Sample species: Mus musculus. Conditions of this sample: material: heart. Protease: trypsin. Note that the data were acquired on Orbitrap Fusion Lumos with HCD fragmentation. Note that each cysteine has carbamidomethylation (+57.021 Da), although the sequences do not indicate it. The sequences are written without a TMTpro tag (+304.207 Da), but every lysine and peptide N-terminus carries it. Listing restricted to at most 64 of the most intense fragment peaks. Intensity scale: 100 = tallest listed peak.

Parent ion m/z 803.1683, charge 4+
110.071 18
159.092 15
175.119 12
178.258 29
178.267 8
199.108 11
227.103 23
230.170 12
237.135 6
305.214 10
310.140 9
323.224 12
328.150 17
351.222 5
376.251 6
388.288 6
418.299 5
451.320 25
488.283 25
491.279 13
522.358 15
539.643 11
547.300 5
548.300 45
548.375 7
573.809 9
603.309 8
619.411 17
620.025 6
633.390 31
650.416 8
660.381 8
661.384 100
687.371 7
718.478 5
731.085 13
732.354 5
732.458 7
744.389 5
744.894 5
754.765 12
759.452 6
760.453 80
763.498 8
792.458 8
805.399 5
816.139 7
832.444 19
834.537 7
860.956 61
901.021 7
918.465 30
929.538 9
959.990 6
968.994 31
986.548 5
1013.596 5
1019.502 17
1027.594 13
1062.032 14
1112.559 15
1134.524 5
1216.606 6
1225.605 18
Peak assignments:
y(1) +R 175.119
y(4) +ALE 488.283
y(5) +D 603.309
y(6) +E 732.354
y(9) +TSV 1019.502
y(10) +D 1134.524
y(12)++ +PK 832.444
y(13)++ +G 860.956
y(15)++ +TD 968.994
y(16)++ +W 1062.032
y(17)++ +T 1112.559
y(19)++ +PE 1225.605
b(1) +A 376.251
b(2) +D 491.279
b(3) +G 548.300
b(4) +I 661.384
b(5) +V 760.453
b(7) +PE 986.548
y(15)-H2O++ 959.990
y(19)-H2O++ 1216.606
a(4) 633.390
a(5) 732.458
internal PE-CO 199.108
internal PE 227.103
internal PET-H2O 310.140
internal PET 328.150
Imm-W 159.092
intact tag 305.214
First choice: ADGIVPETWTDGPKDTSVEDALER [0.99]
Modifications: only the fixed ones; Molecular formula: C127[13C]14H223N31[15N]4O49; Theoretical neutral mass: 3208.6385 Da; Intensity explained: 63%; Protein match: Large ribosomal subunit protein uL24m (Mrpl24, Q9CQ06); Residues: 162-185; Taxon: Mus musculus